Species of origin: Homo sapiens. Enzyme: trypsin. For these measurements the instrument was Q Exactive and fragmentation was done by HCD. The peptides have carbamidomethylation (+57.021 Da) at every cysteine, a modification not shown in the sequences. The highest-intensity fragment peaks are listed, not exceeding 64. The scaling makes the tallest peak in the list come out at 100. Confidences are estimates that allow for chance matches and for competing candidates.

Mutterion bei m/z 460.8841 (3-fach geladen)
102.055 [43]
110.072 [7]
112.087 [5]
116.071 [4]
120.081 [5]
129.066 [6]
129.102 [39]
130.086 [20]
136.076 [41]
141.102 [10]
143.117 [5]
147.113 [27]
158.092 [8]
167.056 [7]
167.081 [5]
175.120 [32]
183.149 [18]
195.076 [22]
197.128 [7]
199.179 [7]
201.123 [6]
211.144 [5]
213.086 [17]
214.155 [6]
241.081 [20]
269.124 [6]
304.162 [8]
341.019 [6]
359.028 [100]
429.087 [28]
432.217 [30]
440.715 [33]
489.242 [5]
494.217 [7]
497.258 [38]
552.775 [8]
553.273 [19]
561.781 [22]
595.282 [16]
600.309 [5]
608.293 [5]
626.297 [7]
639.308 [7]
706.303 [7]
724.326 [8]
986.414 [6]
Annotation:
175.120,y1
304.162,y2
432.217,y3
595.282,y4
724.326,y5
440.715,y6++
497.258,y7++
561.781,y8++
626.297,y9++
158.092,y1-NH3
706.303,y5-H2O
552.775,y8-H2O++
553.273,y8-NH3++
241.081,b2-H2O
639.308,b5-H2O
102.055,a1
112.087,imm R-NH3
136.076,imm Y
Peptide call: EEELREYQER
Confidence in the match: 99%
Next best: -
Precursor error: -0.9 ppm
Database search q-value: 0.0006
Source protein: Eukaryotic translation initiation factor 3 subunit A (EIF3A, Q14152)
Location: 838-847
Organism: Homo sapiens
Order not fixed by the main ion series: none